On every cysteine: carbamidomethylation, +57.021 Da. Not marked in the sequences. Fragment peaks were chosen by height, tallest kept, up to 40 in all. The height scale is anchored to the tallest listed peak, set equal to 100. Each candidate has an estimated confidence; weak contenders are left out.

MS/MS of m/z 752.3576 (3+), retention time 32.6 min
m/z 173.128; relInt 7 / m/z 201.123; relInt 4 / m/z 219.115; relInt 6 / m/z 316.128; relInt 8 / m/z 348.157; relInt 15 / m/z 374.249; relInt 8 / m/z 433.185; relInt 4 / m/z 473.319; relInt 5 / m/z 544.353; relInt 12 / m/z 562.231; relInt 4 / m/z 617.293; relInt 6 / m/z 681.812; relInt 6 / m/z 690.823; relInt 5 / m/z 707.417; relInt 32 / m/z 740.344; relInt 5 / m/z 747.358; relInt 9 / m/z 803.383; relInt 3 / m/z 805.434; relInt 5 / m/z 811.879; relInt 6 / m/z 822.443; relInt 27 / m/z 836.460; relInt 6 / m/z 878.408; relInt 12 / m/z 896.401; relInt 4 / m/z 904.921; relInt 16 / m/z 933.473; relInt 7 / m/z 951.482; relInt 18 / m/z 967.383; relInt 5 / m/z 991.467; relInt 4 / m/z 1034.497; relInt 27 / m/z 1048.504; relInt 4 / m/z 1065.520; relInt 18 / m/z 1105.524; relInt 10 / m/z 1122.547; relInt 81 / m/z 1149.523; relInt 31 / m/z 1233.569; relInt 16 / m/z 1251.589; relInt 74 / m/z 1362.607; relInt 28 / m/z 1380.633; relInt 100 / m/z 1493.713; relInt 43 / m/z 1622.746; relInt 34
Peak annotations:
374.249: y3
473.319: y4
544.353: y5
707.417: y6
822.443: y7
951.482: y8
1065.520: y9
1122.547: y10
1251.589: y11
1380.633: y12
690.823: y12²⁺
1493.713: y13
747.358: y13²⁺
1622.746: y14
811.879: y14²⁺
904.921: y15²⁺
201.123: b2
348.157: b3
933.473: y8-H2O
1048.504: y9-NH3
1105.524: y10-NH3
1233.569: y11-H2O
617.293: y11-H2O²⁺
1362.607: y12-H2O
681.812: y12-H2O²⁺
896.401: y15-NH3²⁺
173.128: a2
316.128: int WE
433.185: int M[+15.9949]VW
562.231: int M[+15.9949]VWE
Suggested sequence: SIM[+15.9949]VWEIEEGNEDYAVAKR
Assignment confidence: confident
Formula: C98H151N25O34S | Monoisotopic mass: 2254.0576 Da | Error: -2.9 ppm | Explained intensity: 85% | Bond coverage: 15 of 18 | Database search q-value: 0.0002 | Neutral mass: 2254.051 Da

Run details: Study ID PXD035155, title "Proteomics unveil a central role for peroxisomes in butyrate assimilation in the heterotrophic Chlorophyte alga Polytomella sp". The sample was obtained from Polytomella sp. SAG 198.80. Sample details: strain: SAG 198.80; material: cells; medium: HBP medium with butyrate (1 gC/L); time: exponential growth phase. Protease used: trypsin. What were the spectra measured on? Q Exactive HF.